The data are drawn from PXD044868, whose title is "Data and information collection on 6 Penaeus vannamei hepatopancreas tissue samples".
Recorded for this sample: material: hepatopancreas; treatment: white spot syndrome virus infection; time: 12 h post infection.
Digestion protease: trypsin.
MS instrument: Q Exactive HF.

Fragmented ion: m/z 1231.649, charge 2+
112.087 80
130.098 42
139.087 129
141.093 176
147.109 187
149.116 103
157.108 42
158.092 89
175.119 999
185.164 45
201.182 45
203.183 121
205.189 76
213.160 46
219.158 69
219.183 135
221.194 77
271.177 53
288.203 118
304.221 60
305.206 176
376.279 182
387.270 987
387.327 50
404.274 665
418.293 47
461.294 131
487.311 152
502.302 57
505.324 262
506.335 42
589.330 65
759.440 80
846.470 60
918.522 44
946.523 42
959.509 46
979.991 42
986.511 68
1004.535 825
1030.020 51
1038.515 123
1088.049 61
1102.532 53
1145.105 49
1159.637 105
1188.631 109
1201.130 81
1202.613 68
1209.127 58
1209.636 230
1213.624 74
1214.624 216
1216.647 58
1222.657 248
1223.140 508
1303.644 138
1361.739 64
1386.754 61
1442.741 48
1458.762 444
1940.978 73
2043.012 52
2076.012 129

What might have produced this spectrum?
(+304.21)-VTPTGWGRPSDSASGISDVLR
Estimated probability: 0.99

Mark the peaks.
y1 175.119
y2 288.203
y3 387.270
y4 502.302
y5 589.330
y7 759.440
y8 846.470
y10 1004.535
y13 1303.644
y20(2+) 1030.020
b1 404.274
b2 505.324
b6 946.523
b8 1159.637
b11 1458.762
b18 2076.012
b18(2+) 1038.515
b19(2+) 1088.049
y1-18 157.108
y1-17 158.092
y2-17 271.177
y10-18 986.511
y11-17 1102.532
y14-17 1442.741
b2-18 487.311
a1 376.279
p-18(2+) 1222.657
p-17(2+) 1223.140
int. VL-28 185.164
int. VL 213.160
imm. R-17 112.087

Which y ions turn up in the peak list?
y1, y2, y3, y4, y5, y7, y8, y10, y13 and y20.

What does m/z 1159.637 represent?
The ion at m/z 1159.637 is b8, corresponding to the first 8 residues (VTPTGWGR), charge 1+.

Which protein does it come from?
Chymotrypsin BI (Q00871), residues 164 to 184 (other genes whose proteins hold it: 1).